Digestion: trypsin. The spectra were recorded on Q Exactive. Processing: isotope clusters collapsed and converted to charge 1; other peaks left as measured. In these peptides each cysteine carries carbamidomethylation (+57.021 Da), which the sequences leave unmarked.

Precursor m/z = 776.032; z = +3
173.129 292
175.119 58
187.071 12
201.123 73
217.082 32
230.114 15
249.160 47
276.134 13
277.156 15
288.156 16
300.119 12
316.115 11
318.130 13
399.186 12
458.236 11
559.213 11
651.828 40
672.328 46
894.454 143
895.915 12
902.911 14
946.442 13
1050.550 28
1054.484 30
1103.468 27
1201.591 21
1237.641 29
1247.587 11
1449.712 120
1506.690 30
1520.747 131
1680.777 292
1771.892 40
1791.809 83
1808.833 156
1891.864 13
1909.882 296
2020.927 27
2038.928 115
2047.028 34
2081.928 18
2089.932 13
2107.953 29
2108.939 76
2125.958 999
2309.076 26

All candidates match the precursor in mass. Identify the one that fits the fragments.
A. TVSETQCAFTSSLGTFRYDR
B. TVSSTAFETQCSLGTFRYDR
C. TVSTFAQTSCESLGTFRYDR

TVSETQCAFTSSLGTFRYDR, labeled A. Matching b and y ions: 12 for A, 5 for B and 6 for C.

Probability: 99%
Peak annotations:
ion	m/z
a2+	173.13
y1+	175.12
b2+	201.12
internal SE	217.08
internal TQ	230.11
b3+	288.16
internal SET-H2O	300.12
internal SET	318.13
b4-H2O+	399.19
y11++	651.83
y15-H2O++	895.92
y16-H2O++	946.44
y18-H2O++	1054.48
y10+	1201.59
y12+	1449.71
y13+	1520.75
y14+	1680.78
y15-NH3+	1791.81
y15+	1808.83
y16-H2O+	1891.86
y16+	1909.88
y17-H2O+	2020.93
y17+	2038.93
y18-H2O+	2107.95
y18-NH3+	2108.94
y18+	2125.96